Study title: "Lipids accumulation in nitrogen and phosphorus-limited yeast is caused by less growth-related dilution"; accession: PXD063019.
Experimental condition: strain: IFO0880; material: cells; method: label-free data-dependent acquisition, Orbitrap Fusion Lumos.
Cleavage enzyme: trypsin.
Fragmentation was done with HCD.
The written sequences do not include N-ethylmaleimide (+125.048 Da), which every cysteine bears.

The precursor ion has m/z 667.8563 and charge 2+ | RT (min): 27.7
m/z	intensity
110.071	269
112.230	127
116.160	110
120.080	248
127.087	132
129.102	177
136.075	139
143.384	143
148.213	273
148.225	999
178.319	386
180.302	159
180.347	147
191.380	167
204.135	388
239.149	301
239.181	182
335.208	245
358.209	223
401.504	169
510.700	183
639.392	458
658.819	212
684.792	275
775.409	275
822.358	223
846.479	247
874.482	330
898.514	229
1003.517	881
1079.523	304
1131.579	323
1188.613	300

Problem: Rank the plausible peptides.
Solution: VRPSATYVEQGK (confident, 99%)

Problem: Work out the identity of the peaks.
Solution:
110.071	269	?
112.230	127	?
116.160	110	?
120.080	248	?
127.087	132	?
129.102	177	y1-H2O+
136.075	139	Y immonium
143.384	143	?
148.213	273	?
148.225	999	?
178.319	386	?
180.302	159	?
180.347	147	?
191.380	167	?
204.135	388	y2+
239.149	301	b2-NH3+
239.181	182	?
335.208	245	?
358.209	223	?
401.504	169	?
510.700	183	?
639.392	458	?
658.819	212	?
684.792	275	?
775.409	275	b7+
822.358	223	?
846.479	247	a8+
874.482	330	b8+
898.514	229	?
1003.517	881	b9+
1079.523	304	y10+
1131.579	323	b10+
1188.613	300	b11+

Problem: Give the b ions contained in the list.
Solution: b7, b8, b9, b10 and b11.